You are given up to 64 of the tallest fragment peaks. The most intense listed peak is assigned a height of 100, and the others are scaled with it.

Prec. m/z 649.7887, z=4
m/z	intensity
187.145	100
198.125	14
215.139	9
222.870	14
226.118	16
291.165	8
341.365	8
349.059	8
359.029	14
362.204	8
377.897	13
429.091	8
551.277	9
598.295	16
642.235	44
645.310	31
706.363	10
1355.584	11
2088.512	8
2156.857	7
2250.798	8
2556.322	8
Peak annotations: 187.145 = a2, 215.139 = b2, 291.165 = y3, 362.204 = y4, 642.235 = int(PQGDED), 706.363 = y8, 2156.857 = y22
Ranking:
1. TIPQGDEDVDGNGHGTHC[+57.0215]SGTVAGSK (low, 60%)

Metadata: The sample comes from Verticillium dahliae JR2. Experimental condition: strain: JR2; material: mycelium; medium: potato dextrose medium; time: 72 h growth; extract: GFP-Trap affinity pull-down. Peptides were generated by digestion with trypsin. Acquisition was done on Q Exactive HF. Multiply charged fragments may be listed at their singly charged m/z, since the data were charge-deconvoluted.